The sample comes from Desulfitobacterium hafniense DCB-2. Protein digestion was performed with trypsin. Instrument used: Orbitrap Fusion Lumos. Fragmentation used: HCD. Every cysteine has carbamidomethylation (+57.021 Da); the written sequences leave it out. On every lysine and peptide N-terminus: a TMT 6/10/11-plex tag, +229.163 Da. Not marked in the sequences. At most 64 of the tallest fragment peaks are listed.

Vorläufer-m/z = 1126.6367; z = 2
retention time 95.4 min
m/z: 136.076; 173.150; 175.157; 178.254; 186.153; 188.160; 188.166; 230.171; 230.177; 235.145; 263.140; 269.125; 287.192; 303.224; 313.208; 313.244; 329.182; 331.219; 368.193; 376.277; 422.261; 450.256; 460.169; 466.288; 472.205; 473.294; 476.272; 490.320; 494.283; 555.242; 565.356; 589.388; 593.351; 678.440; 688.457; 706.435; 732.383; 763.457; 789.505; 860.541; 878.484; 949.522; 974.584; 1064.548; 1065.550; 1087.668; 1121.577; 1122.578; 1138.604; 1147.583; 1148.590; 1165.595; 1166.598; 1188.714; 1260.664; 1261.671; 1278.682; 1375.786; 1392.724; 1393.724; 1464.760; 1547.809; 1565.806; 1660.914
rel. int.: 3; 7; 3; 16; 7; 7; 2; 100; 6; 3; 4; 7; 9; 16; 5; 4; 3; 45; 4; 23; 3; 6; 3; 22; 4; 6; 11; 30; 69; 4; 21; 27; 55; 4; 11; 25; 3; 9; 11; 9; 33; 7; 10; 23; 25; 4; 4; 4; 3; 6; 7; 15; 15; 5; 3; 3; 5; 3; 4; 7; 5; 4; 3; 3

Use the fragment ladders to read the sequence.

The precursor ion (m/z 1126.6367, charge 2+) has a neutral mass of 2251.259 Da.

y series from the C-terminal end, starting value H2O + H+ (19.018):
y1 376.277: +357.259 = K(+229.16)
y2 490.320: +114.043 = N
y3 589.388: +99.068 = V
y4 688.457: +99.069 = V
y5 789.505: +101.048 = T
y6 860.541: +71.036 = A
y7 974.584: +114.043 = N
y8 1087.668: +113.084 = L/I
y9 1188.714: +101.046 = T
Mass difference, last y ion to MH+: 1063.55 = residues left unassigned

b ladder from the N-terminus, baseline proton = 1.007:
b1 331.219: +330.212 = T with the terminal +229.16
b2 494.283: +163.064 = Y
b3 593.351: +99.068 = V
b4 706.435: +113.084 = L/I
b5 763.457: +57.022 = G
b6 878.484: +115.027 = D
b7 949.522: +71.038 = A
b8 1064.548: +115.026 = D
b9 1165.595: +101.047 = T
b10 1278.682: +113.087 = L/I
b11 1392.724: +114.042 = N

With a calculated mass of 2251.247 Da, TYVLGDADTINATVVNK is the matched peptide. Caveat: nothing in these steps tells L from I.

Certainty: 0.99
Fragment annotation:
y1: 376.277
y2: 490.320
y3: 589.388
y4: 688.457
y5: 789.505
y6: 860.541
y7: 974.584
y8: 1087.668
y9: 1188.714
b1: 331.219
b2: 494.283
b3: 593.351
b4: 706.435
b5: 763.457
b6: 878.484
b7: 949.522
b8: 1064.548
b9: 1165.595
b10: 1278.682
b11: 1392.724
y2-NH3: 473.294
b2-H2O: 476.272
b9-H2O: 1147.583
b10-H2O: 1260.664
a1: 303.224
a2: 466.288
a3: 565.356
a4: 678.440
int(YV-CO): 235.145
int(YV): 263.140
int(TIN): 329.182
Imm-Y: 136.076
whole tag: 230.171
b8 isotope: 1065.550
b9-H2O isotope: 1148.590
b9 isotope: 1166.598
b10-H2O isotope: 1261.671
b11 isotope: 1393.724